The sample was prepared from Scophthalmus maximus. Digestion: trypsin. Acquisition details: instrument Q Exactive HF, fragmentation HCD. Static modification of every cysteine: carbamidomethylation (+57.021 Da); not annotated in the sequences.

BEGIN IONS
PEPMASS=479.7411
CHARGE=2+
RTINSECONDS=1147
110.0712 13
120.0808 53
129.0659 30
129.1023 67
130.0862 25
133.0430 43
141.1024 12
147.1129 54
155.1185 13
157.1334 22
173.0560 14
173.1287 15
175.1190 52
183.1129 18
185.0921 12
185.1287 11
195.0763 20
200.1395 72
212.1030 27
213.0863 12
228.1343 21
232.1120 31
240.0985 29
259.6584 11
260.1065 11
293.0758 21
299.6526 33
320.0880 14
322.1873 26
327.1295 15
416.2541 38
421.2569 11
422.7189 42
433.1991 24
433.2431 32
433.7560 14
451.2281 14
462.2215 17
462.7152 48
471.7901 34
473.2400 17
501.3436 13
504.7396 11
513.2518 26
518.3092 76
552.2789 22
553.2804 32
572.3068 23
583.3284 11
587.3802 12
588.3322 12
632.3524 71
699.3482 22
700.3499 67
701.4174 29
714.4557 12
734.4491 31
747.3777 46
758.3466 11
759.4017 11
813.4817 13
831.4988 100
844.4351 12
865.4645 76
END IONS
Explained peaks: 175.1190: y(1)+ +R, 421.2569: y(3)+ +FV, 518.3092: y(4)+ +P, 259.6584: y(4)++, 632.3524: y(5)+ +N, 747.3777: y(6)+ +D, 844.4351: y(7)+ +P, 422.7189: y(7)++, 212.1030: b(2)+ +NP, 327.1295: b(3)+ +D, 195.0763: b(2)-NH3+, 120.0808: immonium F
Best match: NPDNPFVR
Confidence in the match: 99%
Could also be: n/a
Mods: none | Chemical formula: C42H63N13O13 | Theoretical neutral mass: 957.4668 Da | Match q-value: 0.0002